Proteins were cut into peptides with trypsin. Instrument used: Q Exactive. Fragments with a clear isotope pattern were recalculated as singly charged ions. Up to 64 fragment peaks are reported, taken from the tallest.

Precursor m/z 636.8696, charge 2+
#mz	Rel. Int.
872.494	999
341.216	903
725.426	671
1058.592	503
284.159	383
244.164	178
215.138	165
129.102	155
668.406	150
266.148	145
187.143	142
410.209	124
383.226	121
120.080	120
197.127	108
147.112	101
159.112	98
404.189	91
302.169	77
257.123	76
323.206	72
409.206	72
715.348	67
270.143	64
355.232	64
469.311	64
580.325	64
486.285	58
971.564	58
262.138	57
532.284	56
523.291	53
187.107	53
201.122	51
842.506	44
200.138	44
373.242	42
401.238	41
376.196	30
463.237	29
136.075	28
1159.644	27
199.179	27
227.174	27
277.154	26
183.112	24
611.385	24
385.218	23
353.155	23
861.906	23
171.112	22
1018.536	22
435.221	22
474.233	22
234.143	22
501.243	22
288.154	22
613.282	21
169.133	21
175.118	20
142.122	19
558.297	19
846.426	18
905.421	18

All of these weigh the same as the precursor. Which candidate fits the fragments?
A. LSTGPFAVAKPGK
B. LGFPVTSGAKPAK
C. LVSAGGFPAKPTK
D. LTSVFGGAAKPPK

LTSVFGGAAKPPK, listed as D.

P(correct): 99%
Ions assigned: 120.08: imm. F, 129.10: y1-H2O, 147.11: y1, 159.11: internal SV-CO, 187.11: internal SV, 187.14: a2, 197.13: b2-H2O, 200.14: internal AK, 215.14: b2, 244.16: y2, 257.12: internal GGAA, 270.14: internal TSV-H2O, 284.16: b3-H2O, 288.15: internal TSV, 302.17: b3, 323.21: y3-H2O, 341.22: y3, 373.24: a4, 383.23: b4-H2O, 401.24: b4, 435.22: internal TSVF, 469.31: y4, 486.29: y10++, 580.33: y12++, 611.39: y6, 668.41: y7, 725.43: y8, 872.49: y9, 971.56: y10, 1058.59: y11, 1159.64: y12